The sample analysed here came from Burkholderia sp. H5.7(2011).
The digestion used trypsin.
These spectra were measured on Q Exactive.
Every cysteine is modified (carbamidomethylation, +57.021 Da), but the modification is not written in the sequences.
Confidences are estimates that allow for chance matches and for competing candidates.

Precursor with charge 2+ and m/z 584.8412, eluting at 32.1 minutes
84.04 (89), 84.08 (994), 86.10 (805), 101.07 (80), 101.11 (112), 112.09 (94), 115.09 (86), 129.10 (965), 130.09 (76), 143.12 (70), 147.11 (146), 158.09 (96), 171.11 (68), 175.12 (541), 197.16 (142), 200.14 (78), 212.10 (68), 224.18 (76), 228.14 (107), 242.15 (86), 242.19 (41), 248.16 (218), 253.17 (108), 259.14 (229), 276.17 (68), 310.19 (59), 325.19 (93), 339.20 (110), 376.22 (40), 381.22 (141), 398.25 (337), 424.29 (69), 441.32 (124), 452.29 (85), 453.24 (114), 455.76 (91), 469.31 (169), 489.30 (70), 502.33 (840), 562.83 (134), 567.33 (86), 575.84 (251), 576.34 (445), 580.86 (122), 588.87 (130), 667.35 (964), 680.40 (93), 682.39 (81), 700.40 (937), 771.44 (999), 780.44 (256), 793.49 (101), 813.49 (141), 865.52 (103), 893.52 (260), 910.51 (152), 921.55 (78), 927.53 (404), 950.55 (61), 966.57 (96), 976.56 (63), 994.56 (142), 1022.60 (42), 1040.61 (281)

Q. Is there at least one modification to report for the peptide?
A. No, there is none to report.

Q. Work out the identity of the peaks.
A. {"y7": 771.44, "b7": 667.35, "y4": 502.33, "imm. L/I": 86.10, "y1": 175.12, "b4": 398.25, "b9": 893.52, "b8": 780.44, "precursor-18^2+": 575.84, "y2-17": 259.14, "y8-17": 910.51, "b10": 994.56, "b4-17": 381.22, "a9": 865.52, "a10": 966.57, "y1-17": 158.09, "imm. R-17": 112.09, "y8-17^2+": 455.76, "b3": 242.15, "a2": 101.07, "internal GI-28": 143.12, "y2": 276.17, "internal GI": 171.11, "b10-18": 976.56, "y9-18": 1022.60}

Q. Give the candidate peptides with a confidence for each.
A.
1. AGIRPGDLITR | confident, 99%

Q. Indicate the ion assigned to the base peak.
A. Ion y7 is the peak at m/z 771.44: the last 7 residues (PGDLITR), charge 1+.

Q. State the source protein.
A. Peptidase S41 (VL15_17220, A0A0J5WWI2, Burkholderia cepacia), residues 128 to 138; number of other genes with the same peptide: 18.